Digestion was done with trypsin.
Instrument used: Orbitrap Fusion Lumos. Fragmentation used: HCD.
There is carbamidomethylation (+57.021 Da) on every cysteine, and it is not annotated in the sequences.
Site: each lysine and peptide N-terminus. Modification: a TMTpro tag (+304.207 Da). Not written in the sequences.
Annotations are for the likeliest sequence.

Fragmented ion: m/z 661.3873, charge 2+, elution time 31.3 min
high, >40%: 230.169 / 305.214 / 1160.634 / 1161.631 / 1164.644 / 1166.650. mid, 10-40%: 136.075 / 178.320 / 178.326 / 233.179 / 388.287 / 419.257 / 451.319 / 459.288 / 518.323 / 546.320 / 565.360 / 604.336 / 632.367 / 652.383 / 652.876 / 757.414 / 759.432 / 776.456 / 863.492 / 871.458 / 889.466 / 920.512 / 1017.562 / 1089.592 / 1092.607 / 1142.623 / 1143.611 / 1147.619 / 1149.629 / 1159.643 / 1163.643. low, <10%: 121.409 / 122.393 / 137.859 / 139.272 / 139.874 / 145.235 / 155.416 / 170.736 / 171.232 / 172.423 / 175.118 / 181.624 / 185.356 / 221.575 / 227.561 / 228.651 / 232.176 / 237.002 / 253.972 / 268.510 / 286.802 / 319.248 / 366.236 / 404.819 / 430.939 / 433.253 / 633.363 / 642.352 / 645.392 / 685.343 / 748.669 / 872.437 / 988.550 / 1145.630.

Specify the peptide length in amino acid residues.
Residue count: 7.

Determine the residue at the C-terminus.
Lysine, symbol K.

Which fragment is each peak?
mz,ion
451.319,y1 +K
565.360,y2 +N
776.456,y4 +NP
863.492,y5 +S
920.512,y6 +G
459.288,b2 +PG
546.320,b3 +S
757.414,b5 +NP
871.458,b6 +N
645.392,y3-NH3
759.432,y4-NH3
642.352,b4-H2O
518.323,a3
652.383,prec-H2O^2+
652.876,prec-NH3^2+
305.214,intact tag

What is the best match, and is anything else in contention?
PGSNPNK
Assignment confidence: fairly high

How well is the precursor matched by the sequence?
Compared with the calculated m/z (661.3896), the error amounts to -3.5 ppm.

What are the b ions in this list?
b2, b3, b5 and b6.

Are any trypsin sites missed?
None.

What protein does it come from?
Heterogeneous nuclear ribonucleoprotein L (HNRNPL, P14866), residues 296 to 302.